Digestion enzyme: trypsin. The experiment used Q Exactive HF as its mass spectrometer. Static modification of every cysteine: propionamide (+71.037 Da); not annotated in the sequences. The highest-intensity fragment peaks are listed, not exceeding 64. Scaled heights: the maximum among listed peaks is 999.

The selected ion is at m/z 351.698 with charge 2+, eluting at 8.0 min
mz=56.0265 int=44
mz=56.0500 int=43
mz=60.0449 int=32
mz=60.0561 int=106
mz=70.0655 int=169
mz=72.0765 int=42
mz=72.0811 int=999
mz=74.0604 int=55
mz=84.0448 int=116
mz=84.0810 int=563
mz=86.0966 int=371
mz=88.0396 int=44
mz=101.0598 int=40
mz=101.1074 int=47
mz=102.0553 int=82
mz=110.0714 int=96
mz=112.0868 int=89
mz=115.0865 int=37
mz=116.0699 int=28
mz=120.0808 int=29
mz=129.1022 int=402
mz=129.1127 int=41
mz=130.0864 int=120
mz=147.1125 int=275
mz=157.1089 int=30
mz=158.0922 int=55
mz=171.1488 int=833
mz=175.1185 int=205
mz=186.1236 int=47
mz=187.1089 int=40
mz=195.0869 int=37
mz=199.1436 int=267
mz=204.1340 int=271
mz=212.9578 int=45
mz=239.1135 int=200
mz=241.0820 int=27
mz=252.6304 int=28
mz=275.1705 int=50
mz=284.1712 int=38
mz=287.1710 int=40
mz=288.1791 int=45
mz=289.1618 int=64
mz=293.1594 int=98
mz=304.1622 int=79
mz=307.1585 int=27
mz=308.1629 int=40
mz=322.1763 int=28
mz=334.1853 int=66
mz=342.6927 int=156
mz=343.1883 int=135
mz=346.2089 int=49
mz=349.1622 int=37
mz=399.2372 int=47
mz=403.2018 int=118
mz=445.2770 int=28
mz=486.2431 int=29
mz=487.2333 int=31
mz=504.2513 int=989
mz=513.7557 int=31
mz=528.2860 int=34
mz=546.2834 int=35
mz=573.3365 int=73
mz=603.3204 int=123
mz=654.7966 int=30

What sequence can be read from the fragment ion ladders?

The precursor has m/z 351.698 and charge 2+, which gives a neutral mass of 701.381 Da.

The y ions, taken from the C-terminus, build up from water plus a proton (19.018):
y1 175.1185: +156.1007 = R
y 289.1618: +114.0433 = maybe N, or G + G
y 403.2018: +114.0400 = N
y 504.2513: +101.0495 = T
y 603.3204: +99.0691 = V
Taking the last y ion from MH+ leaves 99.07 = V

These singly charged ions give only part of the sequence: VVTN[114.0433 Da]R.

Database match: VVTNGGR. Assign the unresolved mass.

GG weighs 114.043, for the gap of 114.0433.
Peptide mass: 701.382 Da (calculated).

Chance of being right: 98%
Marked peaks: 72.0811 imm V; 74.0604 imm T; 112.0868 imm R-NH3; 129.1127 imm R; 157.1089 y1-H2O; 158.0922 y1-NH3; 171.1488 a2; 175.1185 y1; 199.1436 b2; 252.6304 y5++; 289.1618 y3; 293.1594 y6-H2O++; 342.6927 p-H2O++; 343.1883 p-NH3++; 403.2018 y4; 486.2431 y5-H2O; 504.2513 y5; 603.3204 y6